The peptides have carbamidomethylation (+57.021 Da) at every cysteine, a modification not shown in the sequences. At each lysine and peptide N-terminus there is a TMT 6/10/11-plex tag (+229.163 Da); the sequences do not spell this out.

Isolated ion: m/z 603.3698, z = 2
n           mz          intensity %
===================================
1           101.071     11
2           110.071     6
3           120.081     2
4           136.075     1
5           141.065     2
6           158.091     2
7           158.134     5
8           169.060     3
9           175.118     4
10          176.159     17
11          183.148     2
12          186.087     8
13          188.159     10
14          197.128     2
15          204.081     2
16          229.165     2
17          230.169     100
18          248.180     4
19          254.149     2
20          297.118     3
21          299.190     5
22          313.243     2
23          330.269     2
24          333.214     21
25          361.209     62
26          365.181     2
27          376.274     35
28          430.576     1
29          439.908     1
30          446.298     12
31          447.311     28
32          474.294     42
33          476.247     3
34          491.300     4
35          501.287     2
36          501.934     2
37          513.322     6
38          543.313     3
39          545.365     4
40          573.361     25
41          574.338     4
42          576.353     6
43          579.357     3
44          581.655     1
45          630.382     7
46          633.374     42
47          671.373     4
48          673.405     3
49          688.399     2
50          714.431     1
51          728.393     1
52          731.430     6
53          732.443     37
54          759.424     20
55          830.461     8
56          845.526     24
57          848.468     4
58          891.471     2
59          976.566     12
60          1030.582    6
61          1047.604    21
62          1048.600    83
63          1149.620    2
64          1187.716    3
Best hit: MIVGEAK
Confidence: 99%
Precursor error: -0.4 ppm
Intensity explained: 64%
Backbone bonds with an ion: 6 of 6
Precursor neutral mass: 1204.725 Da
Order not fixed by the main ion series: none
What each peak is: whole tag 230.169 | a1 333.214 | b1 361.209 | y1 376.274 | a2 446.298 | y2 447.311 | b2 474.294 | a3 545.365 | b3 573.361 | y3 576.353 | b4 630.382 | y4 633.374 | y5-H2O 714.431 | a5 731.430 | y5 732.443 | b5 759.424 | b6 830.461 | y6 845.526

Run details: This one is from Nematostella vectensis. Conditions of this sample: material: decellularized mesoglea (extracellular matrix). Cleavage enzyme: trypsin. The instrument was Q Exactive.